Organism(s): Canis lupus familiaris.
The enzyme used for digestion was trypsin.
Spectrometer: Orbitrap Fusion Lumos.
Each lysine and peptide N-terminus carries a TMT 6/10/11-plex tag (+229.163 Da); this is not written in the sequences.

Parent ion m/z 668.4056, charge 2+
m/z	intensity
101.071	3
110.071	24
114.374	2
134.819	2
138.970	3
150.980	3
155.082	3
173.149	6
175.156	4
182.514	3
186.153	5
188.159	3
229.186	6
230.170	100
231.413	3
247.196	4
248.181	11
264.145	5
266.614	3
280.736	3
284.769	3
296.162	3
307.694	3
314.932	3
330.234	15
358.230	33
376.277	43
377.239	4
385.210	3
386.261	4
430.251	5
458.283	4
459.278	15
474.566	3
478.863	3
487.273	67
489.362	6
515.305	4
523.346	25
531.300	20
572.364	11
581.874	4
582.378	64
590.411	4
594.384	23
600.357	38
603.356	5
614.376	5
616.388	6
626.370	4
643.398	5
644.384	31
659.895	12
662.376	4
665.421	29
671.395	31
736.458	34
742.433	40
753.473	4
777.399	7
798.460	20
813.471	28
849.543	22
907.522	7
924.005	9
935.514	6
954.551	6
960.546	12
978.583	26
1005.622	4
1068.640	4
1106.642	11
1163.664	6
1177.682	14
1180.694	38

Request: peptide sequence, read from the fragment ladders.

The precursor at m/z 668.4056, charge 2+, has a neutral mass of 1334.797 Da.

y series, reading in from the C-terminus, initial value water plus a proton (19.018):
y1 376.277: +357.259 = K(+229.16)
y2 523.346: +147.069 = F
y3 594.384: +71.038 = A
y4 665.421: +71.037 = A
y5 736.458: +71.037 = A
y6 849.543: +113.085 = L/I
y7 978.583: +129.040 = E
Last y ion to whole peptide (MH+): 357.22 = Q with the terminal +229.16

b ladder from the N-terminus, baseline proton = 1.007:
b1 358.230: +357.223 = Q with the terminal +229.16
b2 487.273: +129.043 = E
b3 600.357: +113.084 = L/I
b4 671.395: +71.038 = A
b5 742.433: +71.038 = A
b6 813.471: +71.038 = A
b7 960.546: +147.075 = F
What remains between the final b ion and the whole peptide (MH+, less water)? 357.25 = K(+229.16)

QEIAAAFK is the matched peptide, and its calculated mass is 1334.796 Da. The ladders do not distinguish L from I.

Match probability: 99%
Assigned peaks:
- 101.071: immonium Q
- 230.170: tag ion
- 330.234: a(1)
- 358.230: b(1)
- 376.277: y(1)
- 385.210: int(EIAA)
- 459.278: a(2)
- 487.273: b(2)
- 523.346: y(2)
- 572.364: a(3)
- 594.384: y(3)
- 600.357: b(3)
- 643.398: a(4)
- 659.895: precursor-17^2+
- 665.421: y(4)
- 671.395: b(4)
- 736.458: y(5)
- 742.433: b(5)
- 813.471: b(6)
- 849.543: y(6)
- 960.546: b(7)
- 978.583: y(7)